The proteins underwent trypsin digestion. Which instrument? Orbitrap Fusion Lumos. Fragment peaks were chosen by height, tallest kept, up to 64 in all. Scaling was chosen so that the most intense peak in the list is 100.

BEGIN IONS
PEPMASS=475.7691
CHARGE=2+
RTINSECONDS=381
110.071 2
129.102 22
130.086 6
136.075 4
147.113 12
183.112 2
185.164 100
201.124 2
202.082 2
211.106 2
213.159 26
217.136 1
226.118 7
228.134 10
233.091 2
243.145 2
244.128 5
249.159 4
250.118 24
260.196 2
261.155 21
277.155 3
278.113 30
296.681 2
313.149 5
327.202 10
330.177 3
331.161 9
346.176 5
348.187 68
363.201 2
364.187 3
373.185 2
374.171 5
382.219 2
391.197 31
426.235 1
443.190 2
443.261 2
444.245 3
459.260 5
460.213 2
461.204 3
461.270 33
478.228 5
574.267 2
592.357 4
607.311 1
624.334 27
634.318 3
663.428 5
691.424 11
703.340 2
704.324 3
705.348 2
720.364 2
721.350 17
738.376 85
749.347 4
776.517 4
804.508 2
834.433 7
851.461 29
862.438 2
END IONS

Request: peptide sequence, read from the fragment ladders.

The precursor has m/z 475.7691 and charge 2+, which gives a neutral mass of 949.524 Da.

The y series goes from the C-terminus, and its starting value is water plus a proton (19.018):
y1 147.113: +128.095 = K
y(n) 461.270: +314.157 = a gap (could be K + W, or Q + W, in either order)
y(n) 624.334: +163.064 = Y
y(n) 738.376: +114.042 = N
y(n) 851.461: +113.085 = L/I
Interval from the last y ion to the full peptide (MH+): 99.07 = V

Series: b; read from: N-terminus; start: a proton (1.007):
b2 213.159: +212.152 = a gap (could be L/I + V, in either order)
b3 327.202: +114.043 = N

Sequence with mass gaps: VLNY[314.157 Da]K. L = Leu or Ile.

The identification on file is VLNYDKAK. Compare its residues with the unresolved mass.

314.157 Da is DKA, whose residues add up to 314.159.
The peptide's calculated mass is 949.523 Da.

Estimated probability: 98%
Marked peaks: 129.102 [y1-H2O] | 130.086 [y1-NH3] | 136.075 [Imm-Y] | 147.113 [y1] | 185.164 [a2] | 201.124 [y2-NH3] | 213.159 [b2] | 228.134 [internal-LN] | 244.128 [internal-DK] | 250.118 [internal-NY-CO] | 278.113 [internal-NY] | 327.202 [b3] | 391.197 [internal-LNY] | 426.235 [y7(2+)] | 443.261 [y4-H2O] | 444.245 [y4-NH3] | 461.270 [y4] | 478.228 [internal-YDKA] | 607.311 [y5-NH3] | 624.334 [y5] | 720.364 [y6-H2O] | 721.350 [y6-NH3] | 738.376 [y6] | 834.433 [y7-NH3] | 851.461 [y7]